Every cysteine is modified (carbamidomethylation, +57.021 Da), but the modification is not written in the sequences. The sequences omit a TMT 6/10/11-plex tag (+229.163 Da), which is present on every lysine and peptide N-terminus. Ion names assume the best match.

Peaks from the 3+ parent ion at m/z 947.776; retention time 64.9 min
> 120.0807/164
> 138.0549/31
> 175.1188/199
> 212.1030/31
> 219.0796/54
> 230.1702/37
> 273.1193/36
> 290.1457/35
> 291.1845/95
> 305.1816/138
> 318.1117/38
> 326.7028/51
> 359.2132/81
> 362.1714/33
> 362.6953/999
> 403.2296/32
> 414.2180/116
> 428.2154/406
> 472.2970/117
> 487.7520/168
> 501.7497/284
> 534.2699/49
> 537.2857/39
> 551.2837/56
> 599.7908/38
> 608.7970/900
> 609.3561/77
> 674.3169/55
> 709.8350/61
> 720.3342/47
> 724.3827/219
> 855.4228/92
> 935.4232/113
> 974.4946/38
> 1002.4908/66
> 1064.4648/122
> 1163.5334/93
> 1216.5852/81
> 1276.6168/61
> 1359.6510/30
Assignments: 175.1188 = y1 +R, 290.1457 = y2 +D, 403.2296 = y3 +I, 534.2699 = y4 +M, 720.3342 = y6 +GE, 935.4232 = y8 +SQ, 1064.4648 = y9 +E, 1163.5334 = y10 +V, 1276.6168 = y11 +L, 359.2132 = b1 +E, 472.2970 = b2 +L, 609.3561 = b3 +H, 305.1816 = b3++, 724.3827 = b4 +D, 362.6953 = b4++, 855.4228 = b5 +M, 428.2154 = b5++, 1002.4908 = b6 +F, 501.7497 = b6++, 551.2837 = b7++ +V, 1216.5852 = b8 +D, 608.7970 = b8++, 674.3169 = b9++ +M, 709.8350 = b10++ +A, 273.1193 = y2-NH3, 1359.6510 = y12-CH4SO, 599.7908 = b8-H2O++, 974.4946 = a6, 219.0796 = internal AM[Oxidation], 318.1117 = internal DMA, 362.1714 = internal FVD, 120.0807 = Imm-F, 230.1702 = intact tag
Putative IDs:
- ELHDMFVDMAM[Oxidation]LVESQGEMIDR - 0.99
Modified residues: oxidation on M11 | Molecular formula: C117[13C]4H194N29[15N]O40S4 | Explained intensity: 90% | Bonds covered: 19 of 21 | Protein match: Syntaxin-1B (Stx1b, P61265) | Position in protein: 210-231 | Organism: Rattus norvegicus | Residues the ladder does not order: S15-Q16, G17-E18

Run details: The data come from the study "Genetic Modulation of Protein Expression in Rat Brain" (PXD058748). The sample analysed here came from Rattus norvegicus. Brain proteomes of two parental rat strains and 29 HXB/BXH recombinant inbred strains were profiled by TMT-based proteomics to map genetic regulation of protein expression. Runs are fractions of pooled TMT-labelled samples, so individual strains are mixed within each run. Sample conditions: material: whole brain. Cleaved with trypsin. MS2 spectra: HCD, acquired on Orbitrap Fusion.